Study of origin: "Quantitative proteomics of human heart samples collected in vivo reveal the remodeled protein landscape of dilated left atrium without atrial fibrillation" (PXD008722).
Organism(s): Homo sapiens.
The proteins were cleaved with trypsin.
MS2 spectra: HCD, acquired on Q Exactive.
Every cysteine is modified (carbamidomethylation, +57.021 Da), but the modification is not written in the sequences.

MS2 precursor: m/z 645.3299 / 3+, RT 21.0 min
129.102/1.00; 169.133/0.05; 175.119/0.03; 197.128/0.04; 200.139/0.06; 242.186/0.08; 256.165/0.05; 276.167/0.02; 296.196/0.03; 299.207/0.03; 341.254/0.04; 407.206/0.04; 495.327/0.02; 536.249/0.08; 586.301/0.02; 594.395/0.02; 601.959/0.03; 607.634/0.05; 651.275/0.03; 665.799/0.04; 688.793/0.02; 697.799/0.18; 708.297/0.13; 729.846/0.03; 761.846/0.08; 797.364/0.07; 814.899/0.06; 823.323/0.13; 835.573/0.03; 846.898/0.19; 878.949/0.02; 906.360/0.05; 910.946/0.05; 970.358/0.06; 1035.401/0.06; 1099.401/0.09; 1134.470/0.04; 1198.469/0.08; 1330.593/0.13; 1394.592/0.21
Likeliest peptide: IKVAKPVVEM[Oxidation]DGDEMTR 99%
Mods: oxidation on M10
Mass error: +1.5 ppm
Share of listed intensity explained: 67%
Bonds covered: 15 of 16
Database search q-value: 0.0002
From protein: Isocitrate dehydrogenase [NADP], mitochondrial (IDH2, P48735)
Protein positions: 44-60
Residues whose order the peaks leave open: P6-V7
Fragment ions:
* 1394.592 = y12
* 846.898 = y15²⁺
* 697.799 = y12²⁺
* 823.323 = y7
* 708.297 = y6
* 1330.593 = y12-CH4SO
* 1099.401 = y9
* 761.846 = y13²⁺
* 536.249 = y4
* 1198.469 = y10
* 242.186 = b2
* 797.364 = y14²⁺
* 200.139 = internal AK
* 970.358 = y8
* 814.899 = y15-CH4SO²⁺
* 1035.401 = y9-CH4SO
* 607.634 = y16³⁺
* 910.946 = y16²⁺
* 169.133 = internal PV-CO
* 906.360 = y8-CH4SO
* 197.128 = internal PV
* 341.254 = b3
* 665.799 = y12-CH4SO²⁺
* 1134.470 = y10-CH4SO
* 407.206 = y3
* 296.196 = internal PVV
* 299.207 = internal KVA
* 729.846 = y13-CH4SO²⁺
* 835.573 = b8
* 175.119 = y1
* 651.275 = y5
* 878.949 = y16-CH4SO²⁺
* 276.167 = y2
* 688.793 = y12-H2O²⁺